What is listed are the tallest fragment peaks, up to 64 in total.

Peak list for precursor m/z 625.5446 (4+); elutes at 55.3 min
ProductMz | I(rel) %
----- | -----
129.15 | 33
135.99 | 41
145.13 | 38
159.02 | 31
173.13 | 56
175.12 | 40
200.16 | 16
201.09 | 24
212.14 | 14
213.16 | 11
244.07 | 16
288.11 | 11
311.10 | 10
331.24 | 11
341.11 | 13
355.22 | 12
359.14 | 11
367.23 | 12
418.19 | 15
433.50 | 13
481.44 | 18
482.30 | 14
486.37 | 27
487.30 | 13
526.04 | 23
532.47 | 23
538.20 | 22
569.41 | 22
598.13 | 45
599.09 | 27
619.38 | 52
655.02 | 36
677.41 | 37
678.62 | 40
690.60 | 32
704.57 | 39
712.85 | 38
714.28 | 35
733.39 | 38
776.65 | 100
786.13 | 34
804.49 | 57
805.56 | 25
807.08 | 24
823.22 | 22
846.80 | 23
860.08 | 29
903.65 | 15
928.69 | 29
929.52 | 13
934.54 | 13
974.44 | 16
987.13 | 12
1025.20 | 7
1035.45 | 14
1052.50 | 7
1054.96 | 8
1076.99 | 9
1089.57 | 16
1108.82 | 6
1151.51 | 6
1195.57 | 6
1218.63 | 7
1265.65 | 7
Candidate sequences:
1. ATGEADVHFDTHEDAVAAMLKDR | 0.99
Molecular formula: C105H163N31O38S | Bonds covered: 16 of 22 | Source protein: G-rich sequence factor 1 (Grsf1, Q8C5Q4) | Protein positions: 438-460
Annotated peaks: a2 at 145.13, b2 at 173.13, y1 at 175.12, b3-H2O at 212.14, a4 at 331.24, b4-H2O at 341.11, b4 at 359.14, y6^2 at 367.23, y3 at 418.19, y13^3 at 486.37, y16^3 at 619.38, y12^2 at 678.62, y6 at 733.39, y21^3 at 776.65, y14^2 at 786.13, y7 at 804.49, y7 iso1 at 805.56, y15^2 at 860.08, y8 at 903.65, y16^2 at 928.69, y9 at 974.44, y18^2 at 1035.45, y10 at 1089.57, y11 at 1218.63

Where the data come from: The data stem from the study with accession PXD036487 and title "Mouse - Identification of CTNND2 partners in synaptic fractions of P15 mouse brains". The biological source of the sample is Mus musculus. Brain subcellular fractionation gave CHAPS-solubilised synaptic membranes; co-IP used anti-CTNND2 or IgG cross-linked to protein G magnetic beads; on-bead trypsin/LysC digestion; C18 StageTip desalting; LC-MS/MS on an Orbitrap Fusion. Conditions of this sample: strain: Swiss; material: brain synaptic membrane fraction; time: postnatal day 15. Digestion enzyme: trypsin. Instrument: Orbitrap Fusion; fragmentation: HCD. MS2 resolution: low (0.5 m/z tolerance).